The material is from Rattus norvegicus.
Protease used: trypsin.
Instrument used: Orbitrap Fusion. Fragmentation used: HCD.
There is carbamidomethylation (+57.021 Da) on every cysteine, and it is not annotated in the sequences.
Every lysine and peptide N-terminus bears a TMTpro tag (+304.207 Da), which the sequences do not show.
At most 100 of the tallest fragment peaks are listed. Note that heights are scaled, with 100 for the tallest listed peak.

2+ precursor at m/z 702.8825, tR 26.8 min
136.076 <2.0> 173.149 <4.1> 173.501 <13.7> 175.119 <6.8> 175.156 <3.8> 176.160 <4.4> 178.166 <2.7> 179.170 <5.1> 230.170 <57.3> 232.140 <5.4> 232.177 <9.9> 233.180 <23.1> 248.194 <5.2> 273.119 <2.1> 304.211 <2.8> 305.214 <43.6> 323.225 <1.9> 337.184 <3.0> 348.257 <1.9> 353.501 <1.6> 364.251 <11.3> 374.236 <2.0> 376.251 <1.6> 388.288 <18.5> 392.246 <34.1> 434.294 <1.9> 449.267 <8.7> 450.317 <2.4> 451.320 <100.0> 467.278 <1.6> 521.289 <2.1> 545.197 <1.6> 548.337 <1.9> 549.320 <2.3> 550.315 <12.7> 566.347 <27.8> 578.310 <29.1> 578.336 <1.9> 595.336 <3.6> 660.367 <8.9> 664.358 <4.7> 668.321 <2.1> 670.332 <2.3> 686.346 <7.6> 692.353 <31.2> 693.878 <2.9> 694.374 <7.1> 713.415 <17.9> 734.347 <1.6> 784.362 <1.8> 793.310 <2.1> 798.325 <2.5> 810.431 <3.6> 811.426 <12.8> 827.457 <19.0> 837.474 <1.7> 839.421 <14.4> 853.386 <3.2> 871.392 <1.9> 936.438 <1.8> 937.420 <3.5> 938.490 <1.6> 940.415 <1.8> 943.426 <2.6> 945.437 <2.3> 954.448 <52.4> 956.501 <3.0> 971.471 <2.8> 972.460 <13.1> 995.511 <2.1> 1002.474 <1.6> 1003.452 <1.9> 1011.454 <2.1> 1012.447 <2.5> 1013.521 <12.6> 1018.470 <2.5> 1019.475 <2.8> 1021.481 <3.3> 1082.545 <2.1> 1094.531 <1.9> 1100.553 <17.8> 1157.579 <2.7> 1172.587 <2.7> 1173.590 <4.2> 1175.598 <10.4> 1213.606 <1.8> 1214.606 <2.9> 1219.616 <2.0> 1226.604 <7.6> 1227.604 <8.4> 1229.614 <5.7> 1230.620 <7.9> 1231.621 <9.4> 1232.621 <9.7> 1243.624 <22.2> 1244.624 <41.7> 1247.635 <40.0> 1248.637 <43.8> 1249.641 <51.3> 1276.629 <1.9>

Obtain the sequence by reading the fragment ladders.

A neutral mass of 1403.750 Da follows from the precursor at m/z 702.8825 with charge 2+.

y ladder as read from the C-terminus, with water plus a proton (19.018) as the base:
y1 451.320: +432.302 = K(+304.21)
y2 566.347: +115.027 = D
y3 713.415: +147.068 = F
y4 827.457: +114.042 = N
y5 956.501: +129.044 = E
y6 1013.521: +57.020 = G
Step from the final y ion to the whole peptide (MH+): 391.24 = S with the terminal +304.21

b ladder (N-terminus first), start = proton (1.007):
b1 392.246: +391.239 = S with the terminal +304.21
b2 449.267: +57.021 = G
b3 578.310: +129.043 = E
b4 692.353: +114.043 = N
b5 839.421: +147.068 = F
b6 954.448: +115.027 = D
(MH+ - H2O) less the final b ion: 432.30 = K(+304.21)

SGENFDK is the matched peptide, and its calculated mass is 1403.754 Da.

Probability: 0.99
Marked peaks: 451.320 = y1, 566.347 = y2, 713.415 = y3, 827.457 = y4, 956.501 = y5, 1013.521 = y6, 392.246 = b1, 449.267 = b2, 578.310 = b3, 692.353 = b4, 839.421 = b5, 954.448 = b6, 434.294 = y1-NH3, 548.337 = y2-H2O, 549.320 = y2-NH3, 810.431 = y4-NH3, 938.490 = y5-H2O, 995.511 = y6-H2O, 936.438 = b6-H2O, 937.420 = b6-NH3, 364.251 = a1, 550.315 = a3, 664.358 = a4, 811.426 = a5, 693.878 = parent-H2O++, 694.374 = parent-NH3++, 305.214 = intact tag